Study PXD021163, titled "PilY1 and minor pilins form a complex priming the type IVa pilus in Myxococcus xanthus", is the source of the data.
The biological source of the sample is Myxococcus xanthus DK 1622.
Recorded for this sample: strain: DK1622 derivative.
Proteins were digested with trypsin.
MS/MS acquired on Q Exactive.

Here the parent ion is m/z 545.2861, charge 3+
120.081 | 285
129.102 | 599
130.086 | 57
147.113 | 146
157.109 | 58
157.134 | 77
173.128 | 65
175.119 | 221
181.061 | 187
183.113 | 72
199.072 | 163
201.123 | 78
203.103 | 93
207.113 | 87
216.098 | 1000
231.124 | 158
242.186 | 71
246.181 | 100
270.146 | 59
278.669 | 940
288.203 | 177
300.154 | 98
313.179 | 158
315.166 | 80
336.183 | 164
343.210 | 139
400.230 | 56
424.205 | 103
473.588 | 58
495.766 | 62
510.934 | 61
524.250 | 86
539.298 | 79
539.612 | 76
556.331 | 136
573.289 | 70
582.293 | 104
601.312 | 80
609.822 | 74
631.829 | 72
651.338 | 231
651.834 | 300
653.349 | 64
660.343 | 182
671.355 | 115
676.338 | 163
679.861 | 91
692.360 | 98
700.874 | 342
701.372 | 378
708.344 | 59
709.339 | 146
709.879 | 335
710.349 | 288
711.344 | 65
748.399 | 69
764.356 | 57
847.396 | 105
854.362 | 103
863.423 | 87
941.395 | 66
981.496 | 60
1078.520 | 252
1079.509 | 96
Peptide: SQVTVEYRDGRPAR
Probability: 0.99
Bonds covered: 8 of 13
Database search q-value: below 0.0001
Protein match: S-adenosylmethionine synthase (metK, Q1CY83)
Location: 165-178
Species: Myxococcus xanthus
Measured neutral mass: 1632.836 Da
Order taken from the database: S1-Q2, V5-E6, Y7-R8, G10-R11, P12-A13
Assigned peaks:
- b2, 216.10
- y5(2+), 278.67
- y12-NH3(2+), 701.37
- y12-H2O(2+), 700.87
- y12(2+), 709.88
- y11-NH3(2+), 651.83
- b9, 1078.52
- y11-H2O(2+), 651.34
- y1, 175.12
- y11(2+), 660.34
- y6(2+), 336.18
- b2-NH3, 199.07
- y3, 343.21
- y5, 556.33
- y6, 671.36
- b3, 315.17
- y10-NH3(2+), 601.31
- y5-NH3, 539.30
- VT internal, 201.12
- prec-NH3(3+), 539.61
- y10(2+), 609.82
- VT-H2O internal, 183.11
- VT-CO internal, 173.13
- y6-H2O, 653.35
- y8(2+), 495.77
- y12(3+), 473.59
- y1-H2O, 157.11